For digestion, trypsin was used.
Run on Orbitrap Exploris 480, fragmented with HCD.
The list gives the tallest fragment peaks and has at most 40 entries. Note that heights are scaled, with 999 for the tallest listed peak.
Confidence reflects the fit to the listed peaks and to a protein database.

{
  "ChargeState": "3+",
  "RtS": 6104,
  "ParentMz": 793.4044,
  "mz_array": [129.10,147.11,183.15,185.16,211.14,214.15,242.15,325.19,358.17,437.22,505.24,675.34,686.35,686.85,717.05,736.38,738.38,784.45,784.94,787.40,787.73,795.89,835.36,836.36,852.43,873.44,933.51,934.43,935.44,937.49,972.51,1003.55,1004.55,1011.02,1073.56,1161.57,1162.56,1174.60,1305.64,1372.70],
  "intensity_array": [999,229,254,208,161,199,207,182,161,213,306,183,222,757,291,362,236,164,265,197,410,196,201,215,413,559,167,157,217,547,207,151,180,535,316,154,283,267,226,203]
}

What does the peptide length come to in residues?
22 residues.

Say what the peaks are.
y1 147.11
y7 736.38
y8 873.44
y8(2+) 437.22
y9 972.51
y11 1174.60
y14(2+) 738.38
y15(2+) 795.89
y16(2+) 852.43
y18(2+) 937.49
y19(2+) 1011.02
y20(3+) 717.05
b3 358.17
b4 505.24
b6 675.34
b10 1073.56
b12 1305.64
y1-H2O 129.10
prec-H2O(3+) 787.40
prec-NH3(3+) 787.73

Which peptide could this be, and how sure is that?
- NDKFGILDGLMTTVHSTTATQK (prob. 99%)